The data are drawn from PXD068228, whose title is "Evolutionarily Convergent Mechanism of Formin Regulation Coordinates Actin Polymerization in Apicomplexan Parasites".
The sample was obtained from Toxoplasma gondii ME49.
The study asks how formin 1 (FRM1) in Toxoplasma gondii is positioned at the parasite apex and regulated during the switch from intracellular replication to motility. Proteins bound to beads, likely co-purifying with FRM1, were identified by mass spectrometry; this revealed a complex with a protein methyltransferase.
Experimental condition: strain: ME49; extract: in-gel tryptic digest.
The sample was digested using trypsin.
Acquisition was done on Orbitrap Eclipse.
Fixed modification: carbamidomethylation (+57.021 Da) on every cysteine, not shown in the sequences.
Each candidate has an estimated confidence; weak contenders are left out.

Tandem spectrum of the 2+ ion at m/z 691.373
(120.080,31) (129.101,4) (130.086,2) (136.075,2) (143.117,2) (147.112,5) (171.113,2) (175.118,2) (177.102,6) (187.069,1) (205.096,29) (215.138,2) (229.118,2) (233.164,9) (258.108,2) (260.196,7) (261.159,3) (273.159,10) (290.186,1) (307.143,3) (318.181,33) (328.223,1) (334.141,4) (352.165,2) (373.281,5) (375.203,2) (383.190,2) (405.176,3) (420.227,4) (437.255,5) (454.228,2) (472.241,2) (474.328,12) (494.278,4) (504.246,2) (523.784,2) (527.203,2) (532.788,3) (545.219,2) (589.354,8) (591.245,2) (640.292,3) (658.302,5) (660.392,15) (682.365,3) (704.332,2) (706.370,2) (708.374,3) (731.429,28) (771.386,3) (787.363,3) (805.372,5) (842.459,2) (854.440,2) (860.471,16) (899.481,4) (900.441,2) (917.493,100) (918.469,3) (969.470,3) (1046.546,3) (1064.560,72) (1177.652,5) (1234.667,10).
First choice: FGLFGEAADTLLK (prob. 99%)
Modifications: none | Theoretical neutral mass: 1380.7289 Da | Explained intensity: 84% | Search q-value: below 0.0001 | Protein: Clathrin heavy chain (TGME49_290950, S8G8J0) | Position in protein: 1107-1119 | Protein's organism: Toxoplasma gondii | Precursor neutral mass: 1380.731 Da
What each peak is:
mz,ion
120.080,imm. F
129.101,y1-H2O
130.086,y1-NH3
143.117,int. GL-CO
147.112,y1
171.113,int. GL
177.102,a2
187.069,int. GE
205.096,b2
215.138,int. TL
233.164,int. LF-CO
258.108,int. GEA
260.196,y2
261.159,int. LF
290.186,a3
318.181,b3
328.223,int. TLL
334.141,int. FGE
373.281,y3
375.203,int. GLFG
405.176,int. FGEA
474.328,y4
523.784,y10-H2O(2+)
532.788,y10(2+)
589.354,y5
660.392,y6
682.365,precursor-H2O(2+)
731.429,y7
842.459,y8-H2O
860.471,y8
899.481,y9-H2O
917.493,y9
1046.546,y10-H2O
1064.560,y10
1177.652,y11
1234.667,y12